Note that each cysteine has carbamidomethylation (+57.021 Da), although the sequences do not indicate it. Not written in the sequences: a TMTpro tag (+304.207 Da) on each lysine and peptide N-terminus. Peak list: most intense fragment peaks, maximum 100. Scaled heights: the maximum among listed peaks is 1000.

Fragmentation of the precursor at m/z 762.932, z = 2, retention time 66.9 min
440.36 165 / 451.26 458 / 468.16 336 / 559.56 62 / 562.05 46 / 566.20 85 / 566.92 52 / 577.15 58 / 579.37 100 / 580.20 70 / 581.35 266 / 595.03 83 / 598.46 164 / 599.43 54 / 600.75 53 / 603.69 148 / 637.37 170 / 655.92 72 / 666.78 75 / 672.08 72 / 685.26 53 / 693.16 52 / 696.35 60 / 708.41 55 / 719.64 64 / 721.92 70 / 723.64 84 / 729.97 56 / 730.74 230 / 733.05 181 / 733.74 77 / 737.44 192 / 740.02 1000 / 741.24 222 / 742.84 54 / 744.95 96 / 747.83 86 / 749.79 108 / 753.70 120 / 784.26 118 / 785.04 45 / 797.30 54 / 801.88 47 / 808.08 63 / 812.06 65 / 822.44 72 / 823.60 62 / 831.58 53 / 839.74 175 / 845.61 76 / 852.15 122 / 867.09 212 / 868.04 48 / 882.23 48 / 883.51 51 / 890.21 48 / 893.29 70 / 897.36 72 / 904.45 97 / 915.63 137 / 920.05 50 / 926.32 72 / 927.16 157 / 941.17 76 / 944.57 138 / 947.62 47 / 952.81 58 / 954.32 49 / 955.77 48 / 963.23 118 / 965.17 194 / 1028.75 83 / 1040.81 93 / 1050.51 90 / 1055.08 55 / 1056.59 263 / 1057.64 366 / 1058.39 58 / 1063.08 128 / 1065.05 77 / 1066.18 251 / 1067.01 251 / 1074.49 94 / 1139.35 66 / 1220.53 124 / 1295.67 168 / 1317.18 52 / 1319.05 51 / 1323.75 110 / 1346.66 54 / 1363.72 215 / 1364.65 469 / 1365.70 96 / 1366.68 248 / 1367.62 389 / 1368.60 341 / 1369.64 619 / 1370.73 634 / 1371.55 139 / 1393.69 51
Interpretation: YIS[Formyl]GSSFK
Reliability: 75%
Close rivals: YISGS[Formyl]SFK (confidence 10%)
Protein: Estradiol 17 beta-dehydrogenase 5 (Akr1c6, P70694) | Protein positions: 305-312 | Observed mass: 1523.849 Da
Fragment assignments (first sequence): y1 = 451.26, y2 = 598.46, y3 = 685.26, y6 = 944.57, y7 = 1057.64, b1 = 468.16, b2 = 581.35, b3 = 696.35, b7 = 1074.49, b5-H2O = 822.44, b7-H2O = 1056.59, a1 = 440.36, y2 isotope = 599.43

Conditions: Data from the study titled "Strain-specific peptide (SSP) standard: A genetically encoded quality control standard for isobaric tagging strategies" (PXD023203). Biological source: Mus musculus. Experimental condition: material: liver; mixed channels: liver from 8 mouse strains (129S1/SvImJ, A/J, C57BL/6J, CAST/EiJ, NOD/ShiLtJ, NZO/HlLtJ, PWK/PhJ, WSB/EiJ). enzyme=trypsin. Instrument used: Orbitrap Eclipse. Fragmentation used: CID. Fragment masses are of low resolution, good to about 0.5 m/z.